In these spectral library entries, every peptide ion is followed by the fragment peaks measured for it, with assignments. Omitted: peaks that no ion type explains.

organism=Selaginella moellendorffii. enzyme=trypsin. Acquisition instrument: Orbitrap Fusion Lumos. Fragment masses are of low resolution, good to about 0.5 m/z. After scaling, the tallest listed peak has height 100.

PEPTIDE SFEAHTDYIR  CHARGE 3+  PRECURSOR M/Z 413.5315
(207.2,13) <a2>
(235.1,10) <b2>
(407.7,16) <parent-H2O³⁺>
(438.5,13) <y7²⁺>
(494.0,37) <y8-H2O²⁺>
(503.0,100) <y8²⁺>
(576.6,10) <y9²⁺>
Confidence in the match: highly likely

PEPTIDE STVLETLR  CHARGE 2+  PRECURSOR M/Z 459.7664
(189.1,5) <b2>
(288.2,10) <b3 or y2>
(365.9,16) <y6²⁺>
(389.5,6) <y3>
(401.3,10) <b4>
(402.2,3) <b4 M+1>
(451.0,100) <parent-H2O²⁺>
(518.4,25) <y4>
(519.4,5) <y4 M+1>
(530.5,6) <b5>
(631.5,37) <y5>
(632.5,11) <y5 M+1>
(730.6,36) <y6>
(731.6,17) <y6 M+1>
Confidence in the match: highly likely

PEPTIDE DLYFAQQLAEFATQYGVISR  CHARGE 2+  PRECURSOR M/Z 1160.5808
(531.6,30) <y5>
(694.6,50) <y6>
(856.4,47) <y15²⁺>
(923.8,100) <y8>
(924.7,24) <y8 M+1>
(961.7,20) <b8-H2O>
(979.7,58) <b8>
(994.7,24) <y9>
(1125.0,22) <y10-NH3>
(1142.0,67) <y10>
(1342.0,70) <y12>
(1398.1,37) <b12>
(1399.1,32) <b12 M+1>
(1454.9,40) <y13>
(1583.2,20) <y14>
Confidence in the match: almost certain

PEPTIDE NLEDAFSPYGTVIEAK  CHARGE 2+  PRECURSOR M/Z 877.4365
(660.5,26) <y6>
(661.5,8) <y6 M+1>
(672.5,8) <b6-H2O>
(673.5,17) <b6-NH3>
(674.5,7) <b6-NH3 M+1>
(690.5,29) <b6>
(691.5,10) <b6 M+1>
(717.6,9) <y7>
(759.5,9) <b7-H2O>
(760.5,24) <b7-NH3>
(761.4,10) <b7-NH3 M+1>
(777.6,27) <b7>
(778.5,9) <b7 M+1>
(868.5,12) <parent-H2O²⁺>
(977.7,85) <y9>
(978.7,55) <y9 M+1>
(1064.8,100) <y10>
(1065.8,73) <y10 M+1>
(1211.9,39) <y11>
(1212.9,32) <y11 M+1>
(1282.9,8) <y12>
(1283.9,7) <y12 M+1>
(1397.9,12) <y13>
(1408.0,7) <b13>
(1527.0,9) <y14>
Confidence in the match: almost certain